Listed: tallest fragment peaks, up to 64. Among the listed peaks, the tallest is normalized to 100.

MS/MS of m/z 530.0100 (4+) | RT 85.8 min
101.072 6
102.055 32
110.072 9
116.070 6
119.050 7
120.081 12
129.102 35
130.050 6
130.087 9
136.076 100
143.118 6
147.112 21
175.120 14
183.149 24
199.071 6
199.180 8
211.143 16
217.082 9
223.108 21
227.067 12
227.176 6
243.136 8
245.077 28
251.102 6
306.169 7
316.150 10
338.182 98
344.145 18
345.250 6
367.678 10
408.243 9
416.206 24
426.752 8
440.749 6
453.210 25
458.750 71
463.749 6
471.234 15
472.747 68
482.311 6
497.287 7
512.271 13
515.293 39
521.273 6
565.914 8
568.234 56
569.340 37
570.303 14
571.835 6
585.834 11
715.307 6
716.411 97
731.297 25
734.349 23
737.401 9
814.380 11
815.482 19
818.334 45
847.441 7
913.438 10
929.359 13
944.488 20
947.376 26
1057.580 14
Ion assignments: 102.06 [Imm-E]; 136.08 [Imm-Y]; 175.12 [y1]; 183.15 [internal PI-CO]; 199.07 [internal ES-H2O]; 199.18 [internal II-CO]; 211.14 [internal PI]; 217.08 [internal ES]; 223.11 [internal SY-CO]; 227.18 [internal II]; 243.14 [internal IE]; 251.10 [internal SY]; 338.18 [y2]; 367.68 [b6++]; 416.21 [b7++]; 453.21 [y3]; 463.75 [b8-H2O++]; 472.75 [b8++]; 568.23 [y4]; 585.83 [b10++]; 731.30 [y5]; 734.35 [b6]; 814.38 [b7-NH3]; 818.33 [y6]; 929.36 [y7-H2O]; 944.49 [b8]; 947.38 [y7]; 1057.58 [b9]
Sequences that fit:
- KGTM(ox)K(cam)DPIIIESYDDYR [55%]
- KGTM(ox)KD(cam)PIIIESYDDYR [15%]

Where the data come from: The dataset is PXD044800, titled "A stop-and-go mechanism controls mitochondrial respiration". The sample material stems from Saccharomyces cerevisiae. Proteins were subjected to digestion with trypsin. Source instrument: Orbitrap Exploris 480.